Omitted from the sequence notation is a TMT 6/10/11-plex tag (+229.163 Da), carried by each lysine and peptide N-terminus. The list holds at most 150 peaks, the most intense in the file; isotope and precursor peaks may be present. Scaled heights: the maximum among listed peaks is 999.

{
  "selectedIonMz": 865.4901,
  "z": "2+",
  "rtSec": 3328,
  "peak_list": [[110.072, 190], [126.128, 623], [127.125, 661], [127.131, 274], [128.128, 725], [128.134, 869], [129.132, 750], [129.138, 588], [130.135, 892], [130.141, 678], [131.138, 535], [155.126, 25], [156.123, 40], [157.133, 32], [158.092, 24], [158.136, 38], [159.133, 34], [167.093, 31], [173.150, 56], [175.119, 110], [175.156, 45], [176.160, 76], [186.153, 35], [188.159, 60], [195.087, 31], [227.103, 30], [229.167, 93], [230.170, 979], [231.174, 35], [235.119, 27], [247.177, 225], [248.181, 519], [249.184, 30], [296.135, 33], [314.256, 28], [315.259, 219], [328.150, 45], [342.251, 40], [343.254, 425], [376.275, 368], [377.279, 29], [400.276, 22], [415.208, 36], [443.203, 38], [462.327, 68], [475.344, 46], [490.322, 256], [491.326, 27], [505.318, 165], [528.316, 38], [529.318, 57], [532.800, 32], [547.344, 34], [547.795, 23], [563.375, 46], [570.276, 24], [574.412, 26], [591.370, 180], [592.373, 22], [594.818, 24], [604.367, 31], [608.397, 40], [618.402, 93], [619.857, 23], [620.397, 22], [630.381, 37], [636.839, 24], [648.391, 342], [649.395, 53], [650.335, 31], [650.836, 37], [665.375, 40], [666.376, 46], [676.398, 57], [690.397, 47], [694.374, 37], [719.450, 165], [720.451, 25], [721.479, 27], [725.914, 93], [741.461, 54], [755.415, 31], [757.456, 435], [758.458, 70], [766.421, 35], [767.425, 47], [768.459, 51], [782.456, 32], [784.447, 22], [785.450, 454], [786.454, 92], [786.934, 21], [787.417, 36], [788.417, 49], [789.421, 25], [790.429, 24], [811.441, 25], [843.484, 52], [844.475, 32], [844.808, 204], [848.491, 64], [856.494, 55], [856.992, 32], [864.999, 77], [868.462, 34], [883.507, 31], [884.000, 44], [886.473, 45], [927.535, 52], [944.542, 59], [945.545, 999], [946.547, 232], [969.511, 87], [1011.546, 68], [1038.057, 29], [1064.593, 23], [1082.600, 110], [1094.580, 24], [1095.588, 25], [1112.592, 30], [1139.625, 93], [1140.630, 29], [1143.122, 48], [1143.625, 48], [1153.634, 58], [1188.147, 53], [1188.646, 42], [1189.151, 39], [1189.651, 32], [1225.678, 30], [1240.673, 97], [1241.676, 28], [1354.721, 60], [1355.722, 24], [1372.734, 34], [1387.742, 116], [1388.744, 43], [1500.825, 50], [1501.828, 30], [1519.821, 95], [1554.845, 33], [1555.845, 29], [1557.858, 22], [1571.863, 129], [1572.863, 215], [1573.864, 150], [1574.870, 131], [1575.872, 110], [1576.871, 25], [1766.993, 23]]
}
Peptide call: LFTGHPETLEK
Posterior probability: 0.99
Mods: only the fixed ones; Theoretical neutral mass: 1728.9816 Da; Error: -9.2 ppm; Cleavages seen: 10 of 10; From protein: Myoglobin (MB, P68082); Protein positions: 33-43; Precursor neutral mass: 1728.966 Da; Residues whose order the peaks leave open: none
Peak assignments: y6 at 945.545, intact tag at 230.170, reporter at 130.135, reporter at 128.134, reporter at 129.132, reporter at 128.128, reporter at 130.141, reporter at 127.125, reporter at 126.128, reporter at 129.138, reporter at 131.138, b5 at 785.450, a5 at 757.456, b1 at 343.254, y1 at 376.275, b4 at 648.391, reporter at 127.131, b2 at 490.322, y6 M+1 at 946.547, a1 at 315.259, imm H at 110.072, b3 at 591.370, y4 at 719.450, y2 at 505.318, y10 at 1387.742, y7 at 1082.600, y9 at 1240.673, y3 at 618.402, y8 at 1139.625, b5 M+1 at 786.454, a5 M+1 at 758.458, b7 at 1011.546, a2 at 462.327, y5 at 848.491, b10 at 1354.721, parent-H2O^2 at 856.494, b4 M+1 at 649.395, y6-H2O at 927.535, a3 at 563.375, int PET at 328.150, y10 M+1 at 1388.744, int FTGH at 443.203, b4-H2O at 630.381, y10^2 at 694.374, intact tag M+1 at 231.174, int TGH at 296.135, parent-H2O^2 M+1 at 856.992, y7-H2O^2 at 532.800, int GH at 195.087, int GH-CO at 167.093, b8 at 1112.592, b9 at 1225.678, int PE at 227.103, y8 M+1 at 1140.630, y1 M+1 at 377.279, y9 M+1 at 1241.676, int HP at 235.119, b2 M+1 at 491.326, b8-H2O M+1 at 1095.588, y4 M+1 at 720.451, b10 M+1 at 1355.722, b8-H2O at 1094.580, int PETLE at 570.276, y7-H2O at 1064.593, b8-H2O^2 at 547.795, b3 M+1 at 592.373, a4 at 620.397

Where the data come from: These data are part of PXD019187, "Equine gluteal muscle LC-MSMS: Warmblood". The sample under study is from Equus caballus. Experimental condition: strain: Warmblood; material: gluteus medius muscle; mixed groups: myofibrillar myopathy and control horses in one TMT10 set; extract: RIPA buffer protein extract, tryptic peptides. Digestion enzyme: trypsin. The spectra were recorded on Q Exactive HF.